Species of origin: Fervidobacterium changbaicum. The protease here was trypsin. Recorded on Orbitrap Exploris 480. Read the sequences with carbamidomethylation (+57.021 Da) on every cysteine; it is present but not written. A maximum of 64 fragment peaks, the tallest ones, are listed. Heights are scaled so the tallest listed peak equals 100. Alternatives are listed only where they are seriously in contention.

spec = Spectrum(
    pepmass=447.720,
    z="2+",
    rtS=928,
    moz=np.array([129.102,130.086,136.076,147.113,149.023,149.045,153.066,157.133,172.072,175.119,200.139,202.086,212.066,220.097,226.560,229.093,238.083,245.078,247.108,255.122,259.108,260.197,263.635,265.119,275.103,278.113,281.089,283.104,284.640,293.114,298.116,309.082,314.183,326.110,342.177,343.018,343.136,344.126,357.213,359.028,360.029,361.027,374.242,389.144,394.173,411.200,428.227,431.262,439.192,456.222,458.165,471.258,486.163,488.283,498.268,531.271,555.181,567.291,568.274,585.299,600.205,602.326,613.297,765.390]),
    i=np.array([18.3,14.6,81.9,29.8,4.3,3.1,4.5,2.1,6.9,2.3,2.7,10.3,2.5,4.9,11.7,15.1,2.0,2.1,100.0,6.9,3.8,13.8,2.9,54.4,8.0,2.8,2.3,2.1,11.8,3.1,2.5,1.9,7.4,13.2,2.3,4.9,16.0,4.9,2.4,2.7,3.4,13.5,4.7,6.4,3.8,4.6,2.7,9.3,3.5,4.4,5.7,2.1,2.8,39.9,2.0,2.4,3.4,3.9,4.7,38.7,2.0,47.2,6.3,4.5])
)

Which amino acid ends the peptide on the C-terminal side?
Residue: lysine (K).

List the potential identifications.
EYNGGNIK (secure)

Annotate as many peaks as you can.
y1 (147.113) | y2 (260.197) | y3 (374.242) | y4 (431.262) | y5 (488.283) | y6 (602.326) | y7 (765.390) | b2 (293.114) | y1-H2O (129.102) | y1-NH3 (130.086) | y3-NH3 (357.213) | y5-NH3 (471.258) | y6-NH3 (585.299) | b2-H2O (275.103) | b3-H2O (389.144) | a2 (265.119) | int. NG (172.072) | int. NGG (229.093) | int. YN (278.113) | int. GGNI (342.177) | int. NGGN (343.136) | immonium Y (136.076)

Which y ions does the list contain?
y1, y2, y3, y4, y5, y6 and y7.